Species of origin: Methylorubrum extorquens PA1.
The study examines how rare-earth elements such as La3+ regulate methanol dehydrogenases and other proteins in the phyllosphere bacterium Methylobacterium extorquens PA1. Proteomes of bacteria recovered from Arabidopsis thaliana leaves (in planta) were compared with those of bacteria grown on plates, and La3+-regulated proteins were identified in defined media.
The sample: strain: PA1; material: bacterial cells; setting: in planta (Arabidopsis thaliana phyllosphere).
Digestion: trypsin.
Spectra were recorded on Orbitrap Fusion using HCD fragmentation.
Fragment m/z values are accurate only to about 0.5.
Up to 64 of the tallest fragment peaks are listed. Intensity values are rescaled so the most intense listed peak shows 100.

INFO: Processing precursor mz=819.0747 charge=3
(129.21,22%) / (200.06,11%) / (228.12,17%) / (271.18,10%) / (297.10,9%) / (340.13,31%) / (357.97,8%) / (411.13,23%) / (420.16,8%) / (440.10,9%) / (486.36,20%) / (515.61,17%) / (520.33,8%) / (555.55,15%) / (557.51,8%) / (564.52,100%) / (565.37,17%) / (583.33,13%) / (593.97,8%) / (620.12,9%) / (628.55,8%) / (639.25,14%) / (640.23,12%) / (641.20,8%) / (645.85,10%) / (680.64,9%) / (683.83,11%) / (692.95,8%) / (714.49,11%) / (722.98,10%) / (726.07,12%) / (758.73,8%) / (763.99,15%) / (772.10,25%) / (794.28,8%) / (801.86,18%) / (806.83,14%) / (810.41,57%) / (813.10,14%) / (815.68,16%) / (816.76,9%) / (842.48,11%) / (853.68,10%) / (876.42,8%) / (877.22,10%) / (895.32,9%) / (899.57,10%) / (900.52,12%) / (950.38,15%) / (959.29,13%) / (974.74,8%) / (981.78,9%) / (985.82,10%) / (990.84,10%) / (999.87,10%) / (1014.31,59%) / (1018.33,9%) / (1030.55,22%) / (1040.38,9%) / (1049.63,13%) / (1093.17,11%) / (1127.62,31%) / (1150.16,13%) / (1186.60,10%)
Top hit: (carb)-LNSAGAEQVTGKEPPGGVTSSNSPK
P(correct): 85%
Mods: carbamylation on the N-terminus | Molecular formula: C101H167N31O40 | Precursor mass error: +1.5 ppm | Intensity explained: 40% | Measured neutral mass: 2454.202 Da | Order taken from the database: E7-V9, T10-G11, K12-E13, P15-G16, G17-K25
Annotated peaks: 129.21 (a1 or y1-H2O) | 271.18 (b2) | 340.13 (b3-H2O) | 486.36 (b5) | 564.52 (y12++) | 692.95 (y14++) | 772.10 (y16++) | 876.42 (y9) | 950.38 (y19++) | 985.82 (y20++) | 1014.31 (y21++) | 1030.55 (y11) | 1049.63 (y22++) | 1093.17 (y23++) | 1127.62 (y12) | 1150.16 (y24++)